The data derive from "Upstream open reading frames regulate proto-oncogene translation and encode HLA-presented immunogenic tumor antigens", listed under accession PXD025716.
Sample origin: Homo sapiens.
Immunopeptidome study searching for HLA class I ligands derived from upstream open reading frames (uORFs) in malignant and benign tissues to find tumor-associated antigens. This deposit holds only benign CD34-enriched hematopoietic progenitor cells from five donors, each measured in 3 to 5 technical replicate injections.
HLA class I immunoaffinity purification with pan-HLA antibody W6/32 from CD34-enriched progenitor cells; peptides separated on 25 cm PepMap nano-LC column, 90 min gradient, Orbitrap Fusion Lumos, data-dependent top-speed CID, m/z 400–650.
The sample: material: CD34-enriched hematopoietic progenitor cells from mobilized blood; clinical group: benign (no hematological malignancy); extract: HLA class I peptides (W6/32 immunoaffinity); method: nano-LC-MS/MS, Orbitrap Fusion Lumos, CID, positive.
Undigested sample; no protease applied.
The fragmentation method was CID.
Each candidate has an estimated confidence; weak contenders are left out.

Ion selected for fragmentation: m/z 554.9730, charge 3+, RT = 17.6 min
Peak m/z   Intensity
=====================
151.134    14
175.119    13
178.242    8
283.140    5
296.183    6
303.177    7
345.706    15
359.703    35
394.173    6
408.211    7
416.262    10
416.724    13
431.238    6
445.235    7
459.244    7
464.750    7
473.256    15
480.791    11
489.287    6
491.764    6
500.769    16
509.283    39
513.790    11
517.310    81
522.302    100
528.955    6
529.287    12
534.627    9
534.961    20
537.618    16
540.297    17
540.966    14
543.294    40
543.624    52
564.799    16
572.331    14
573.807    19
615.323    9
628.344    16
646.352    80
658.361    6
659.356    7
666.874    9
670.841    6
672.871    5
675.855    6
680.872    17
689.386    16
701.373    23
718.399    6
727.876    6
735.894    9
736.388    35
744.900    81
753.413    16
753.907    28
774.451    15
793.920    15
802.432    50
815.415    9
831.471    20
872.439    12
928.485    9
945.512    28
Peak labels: y1 at 175.12, b2-NH3 at 296.18, b7 2+ at 431.24, y6 2+ at 445.24, b8-NH3 2+ at 500.77, b8 2+ at 509.28, y3 at 517.31, internal SRER at 529.29, b9-H2O 2+ at 564.80, b9 2+ at 573.81, y4-H2O at 628.34, y4 at 646.35, y10 2+ at 675.86, b11-H2O 2+ at 735.89, b11-NH3 2+ at 736.39, b11 2+ at 744.90, y11 2+ at 753.91, b6 at 774.45, y5 at 802.43, y6-NH3 at 872.44
Likeliest peptide: RRVFTNSRERWR, probability 0.95
Modifications: none
Calculated monoisotopic mass: 1661.8975 Da
Precursor error: -0.2 ppm
Share of listed intensity explained: 45%
Bonds covered: 7 of 11
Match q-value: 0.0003
Taxon: Homo sapiens
Measured neutral mass: 1661.897 Da
Order not shown by the fragments: V3-N6, R10-W11
Probably mixed in: RRYLENGKETLQR [z=3] - y2 at 303.18, y3 at 416.26, b5 at 718.40, y7 at 831.47, y8 at 945.51